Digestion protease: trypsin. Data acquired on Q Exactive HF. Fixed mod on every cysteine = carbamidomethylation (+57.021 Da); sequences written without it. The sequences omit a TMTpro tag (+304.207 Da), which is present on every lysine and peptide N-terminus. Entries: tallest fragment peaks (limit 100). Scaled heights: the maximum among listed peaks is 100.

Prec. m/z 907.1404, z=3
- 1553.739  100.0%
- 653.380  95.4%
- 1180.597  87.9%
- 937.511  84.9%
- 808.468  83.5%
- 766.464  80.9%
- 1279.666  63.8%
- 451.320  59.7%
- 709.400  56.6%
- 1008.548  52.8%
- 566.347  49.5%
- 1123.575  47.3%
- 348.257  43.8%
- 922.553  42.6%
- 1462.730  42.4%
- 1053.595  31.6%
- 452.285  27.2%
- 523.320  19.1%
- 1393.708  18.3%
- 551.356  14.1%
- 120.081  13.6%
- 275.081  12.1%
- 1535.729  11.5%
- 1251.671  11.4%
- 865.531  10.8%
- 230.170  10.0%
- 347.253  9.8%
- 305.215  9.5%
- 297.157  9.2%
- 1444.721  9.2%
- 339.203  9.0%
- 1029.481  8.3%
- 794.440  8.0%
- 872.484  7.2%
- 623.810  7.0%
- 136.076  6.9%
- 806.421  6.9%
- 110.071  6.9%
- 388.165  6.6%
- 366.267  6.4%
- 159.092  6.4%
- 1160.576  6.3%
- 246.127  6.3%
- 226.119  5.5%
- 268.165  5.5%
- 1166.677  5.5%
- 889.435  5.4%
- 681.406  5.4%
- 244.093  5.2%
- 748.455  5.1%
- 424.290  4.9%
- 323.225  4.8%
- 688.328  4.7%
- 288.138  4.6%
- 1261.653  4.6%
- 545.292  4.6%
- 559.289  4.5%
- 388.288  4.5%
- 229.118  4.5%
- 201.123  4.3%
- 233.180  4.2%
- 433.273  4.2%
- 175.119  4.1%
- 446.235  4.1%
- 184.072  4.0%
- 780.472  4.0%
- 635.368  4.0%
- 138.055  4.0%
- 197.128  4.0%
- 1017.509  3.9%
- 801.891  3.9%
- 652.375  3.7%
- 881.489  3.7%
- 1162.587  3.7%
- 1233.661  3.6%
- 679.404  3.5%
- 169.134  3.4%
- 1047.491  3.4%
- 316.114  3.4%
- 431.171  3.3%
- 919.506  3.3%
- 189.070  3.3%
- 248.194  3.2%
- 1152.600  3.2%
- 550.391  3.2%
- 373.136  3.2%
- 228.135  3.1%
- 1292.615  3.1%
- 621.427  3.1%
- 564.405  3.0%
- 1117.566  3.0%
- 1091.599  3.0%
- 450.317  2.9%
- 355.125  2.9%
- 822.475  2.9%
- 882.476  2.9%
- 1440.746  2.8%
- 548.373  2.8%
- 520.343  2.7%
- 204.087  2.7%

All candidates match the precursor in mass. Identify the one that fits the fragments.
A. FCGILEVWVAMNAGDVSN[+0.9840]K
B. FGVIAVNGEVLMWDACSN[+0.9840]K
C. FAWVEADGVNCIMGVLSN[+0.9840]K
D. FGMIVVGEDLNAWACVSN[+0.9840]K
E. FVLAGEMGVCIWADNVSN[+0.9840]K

FAWVEADGVNCIMGVLSN[+0.9840]K, labeled C.

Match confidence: 0.99
Fragment matches: {"imm F": 120.081, "imm W": 159.092, "int MG": 189.070, "int LS": 201.123, "int VE": 229.118, "int ADG": 244.093, "int NC": 275.081, "int MGV": 288.138, "tag ion": 305.215, "int EAD": 316.114, "int EADG": 373.136, "int NCI": 388.165, "a(1)": 424.290, "int GVNC": 431.171, "y(5)++": 433.273, "y(1)": 451.320, "b(1)": 452.285, "b(2)": 523.320, "y(2)": 566.347, "y(3)-H2O": 635.368, "y(3)": 653.380, "a(3)": 681.406, "b(3)": 709.400, "y(4)-H2O": 748.455, "y(4)": 766.464, "a(4)": 780.472, "b(4)": 808.468, "y(5)": 865.531, "b(5)-H2O": 919.506, "y(6)": 922.553, "b(5)": 937.511, "b(6)": 1008.548, "y(7)": 1053.595, "b(7)": 1123.575, "a(8)": 1152.600, "b(8)-H2O": 1162.587, "y(8)": 1166.677, "b(8)": 1180.597, "a(9)": 1251.671, "b(9)-H2O": 1261.653, "b(9)": 1279.666, "b(10)": 1393.708, "y(10)": 1440.746, "b(11)-H2O": 1535.729, "b(11)": 1553.739}